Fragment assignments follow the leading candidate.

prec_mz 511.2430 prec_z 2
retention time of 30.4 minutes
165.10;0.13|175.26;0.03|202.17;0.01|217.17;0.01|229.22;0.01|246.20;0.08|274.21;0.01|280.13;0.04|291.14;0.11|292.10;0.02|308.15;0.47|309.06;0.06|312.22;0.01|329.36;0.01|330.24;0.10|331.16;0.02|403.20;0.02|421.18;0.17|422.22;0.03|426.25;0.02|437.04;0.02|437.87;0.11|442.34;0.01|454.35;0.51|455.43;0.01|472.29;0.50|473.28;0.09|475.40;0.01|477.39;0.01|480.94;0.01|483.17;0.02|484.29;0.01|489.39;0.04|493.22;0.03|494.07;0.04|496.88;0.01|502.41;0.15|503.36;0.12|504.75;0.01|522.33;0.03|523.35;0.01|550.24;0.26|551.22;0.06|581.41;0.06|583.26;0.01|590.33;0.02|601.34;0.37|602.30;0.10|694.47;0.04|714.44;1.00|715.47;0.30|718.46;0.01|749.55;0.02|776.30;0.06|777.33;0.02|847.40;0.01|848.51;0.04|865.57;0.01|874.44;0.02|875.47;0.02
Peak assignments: 175.26 (y(1) +R) | 246.20 (y(2) +A) | 472.29 (y(4) +PE) | 601.34 (y(5) +E) | 714.44 (y(6) +L) | 874.44 (y(7) +C[Carbamidomethyl]) | 437.87 (y(7)++) | 308.15 (b(2) +FC[Carbamidomethyl]) | 421.18 (b(3) +L) | 550.24 (b(4) +E) | 776.30 (b(6) +PE) | 291.14 (b(2)-NH3) | 403.20 (b(3)-H2O) | 280.13 (a(2)) | 522.33 (a(4)) | 502.41 (parent-H2O++) | 422.22 (b(3) M+1) | 473.28 (y(4) M+1) | 551.22 (b(4) M+1) | 602.30 (y(5) M+1) | 715.47 (y(6) M+1) | 777.33 (b(6) M+1) | 875.47 (y(7) M+1)
Match: FC[Carbamidomethyl]LEPEAR
Confidence in the match: 99%
Modifications: carbamidomethylation on C2
Chemical formula: C44H68N12O14S
Matched intensity: 73%
Cleavages seen: 6 of 7
Measured neutral mass: 1020.471 Da
Specificity: one end was not made by the enzyme

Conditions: Conditions of this sample: run type: standard; material: synthetic tryptic peptide pool. Instrument: Orbitrap Fusion ETD; fragmentation: CID. Fragments were measured at unit resolution, so match them within 0.5 m/z. The sample consists of synthetic peptides.